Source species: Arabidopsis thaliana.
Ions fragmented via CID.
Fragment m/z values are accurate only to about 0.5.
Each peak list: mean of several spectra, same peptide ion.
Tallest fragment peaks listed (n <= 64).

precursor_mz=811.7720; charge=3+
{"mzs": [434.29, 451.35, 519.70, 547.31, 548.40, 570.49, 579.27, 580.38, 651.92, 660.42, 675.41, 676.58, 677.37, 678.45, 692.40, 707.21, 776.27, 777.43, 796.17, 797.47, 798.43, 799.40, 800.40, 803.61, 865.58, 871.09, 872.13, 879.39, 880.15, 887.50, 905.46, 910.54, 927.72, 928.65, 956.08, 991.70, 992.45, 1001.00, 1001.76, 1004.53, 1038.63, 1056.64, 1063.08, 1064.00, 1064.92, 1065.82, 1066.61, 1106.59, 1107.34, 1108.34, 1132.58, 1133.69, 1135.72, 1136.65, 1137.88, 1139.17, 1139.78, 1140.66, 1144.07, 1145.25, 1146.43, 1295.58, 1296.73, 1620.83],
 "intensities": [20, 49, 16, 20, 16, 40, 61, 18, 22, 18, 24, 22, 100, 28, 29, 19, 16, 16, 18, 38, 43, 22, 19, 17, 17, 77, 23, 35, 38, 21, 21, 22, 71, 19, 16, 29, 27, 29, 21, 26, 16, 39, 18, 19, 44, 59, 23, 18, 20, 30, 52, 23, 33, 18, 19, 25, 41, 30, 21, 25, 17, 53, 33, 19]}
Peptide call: [+304.2054]-EILHIQGGQ[+0.9840]C[+57.0215]GN[+0.9840]QIGAK[+304.2054]
Assignment confidence: 45%
Also possible: [+304.2054]-EILHIQGGQ[+0.9840]C[+57.0215]GNQ[+0.9840]IGAK[+304.2054] 40%; [+304.2054]-EILHIQGGQC[+57.0215]GN[+0.9840]Q[+0.9840]IGAK[+304.2054] 5%
Annotation for the leading candidate: 434.29 -> b1 or y1-NH3, 451.35 -> y1, 519.70 -> b6^2, 547.31 -> b2, 579.27 -> y3, 580.38 -> y3 M+1, 660.42 -> b3, 675.41 -> y4-NH3, 692.40 -> y4, 797.47 -> b4, 798.43 -> b12-H2O^2, 871.09 -> b13^2, 887.50 -> y14^2, 910.54 -> b5, 927.72 -> b14^2, 1001.00 -> y16^2, 1038.63 -> b6